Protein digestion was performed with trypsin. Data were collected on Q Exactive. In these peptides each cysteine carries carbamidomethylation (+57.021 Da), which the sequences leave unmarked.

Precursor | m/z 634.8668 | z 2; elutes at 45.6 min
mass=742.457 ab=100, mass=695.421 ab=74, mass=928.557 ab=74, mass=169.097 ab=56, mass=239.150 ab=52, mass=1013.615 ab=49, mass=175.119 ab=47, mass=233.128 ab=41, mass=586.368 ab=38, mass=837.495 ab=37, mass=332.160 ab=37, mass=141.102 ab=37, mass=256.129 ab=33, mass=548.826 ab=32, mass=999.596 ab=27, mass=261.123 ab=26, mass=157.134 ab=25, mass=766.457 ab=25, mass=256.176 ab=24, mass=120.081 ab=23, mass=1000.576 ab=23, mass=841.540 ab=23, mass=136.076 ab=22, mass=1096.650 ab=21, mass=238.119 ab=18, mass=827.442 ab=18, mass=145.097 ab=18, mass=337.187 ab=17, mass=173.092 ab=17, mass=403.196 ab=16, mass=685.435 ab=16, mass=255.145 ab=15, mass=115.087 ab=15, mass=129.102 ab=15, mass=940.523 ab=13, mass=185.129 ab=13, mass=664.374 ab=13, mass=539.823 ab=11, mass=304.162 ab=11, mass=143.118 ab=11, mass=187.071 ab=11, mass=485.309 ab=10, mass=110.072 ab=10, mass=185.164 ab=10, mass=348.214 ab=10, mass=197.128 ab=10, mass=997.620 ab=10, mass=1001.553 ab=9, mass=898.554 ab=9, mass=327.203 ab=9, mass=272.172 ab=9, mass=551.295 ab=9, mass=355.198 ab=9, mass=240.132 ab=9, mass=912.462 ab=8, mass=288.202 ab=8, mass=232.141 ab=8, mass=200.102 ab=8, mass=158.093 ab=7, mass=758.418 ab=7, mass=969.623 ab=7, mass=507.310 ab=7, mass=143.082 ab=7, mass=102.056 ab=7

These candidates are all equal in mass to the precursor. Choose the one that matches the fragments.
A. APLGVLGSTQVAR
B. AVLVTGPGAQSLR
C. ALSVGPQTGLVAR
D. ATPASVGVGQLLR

D, ATPASVGVGQLLR. The number of matched b and y ions is 3 for A, 4 for B, 2 for C and 10 for D.

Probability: 0.99
Peak assignments:
mz,ion
742.457,y7
928.557,y9
175.119,y1
586.368,y5
256.129,int. PAS
548.826,y11 2+
999.596,y10
1096.650,y11
238.119,int. PAS-H2O
145.097,a2
173.092,b2
685.435,y6
539.823,y11-H2O 2+
355.198,int. PASV
288.202,y2
158.093,y1-NH3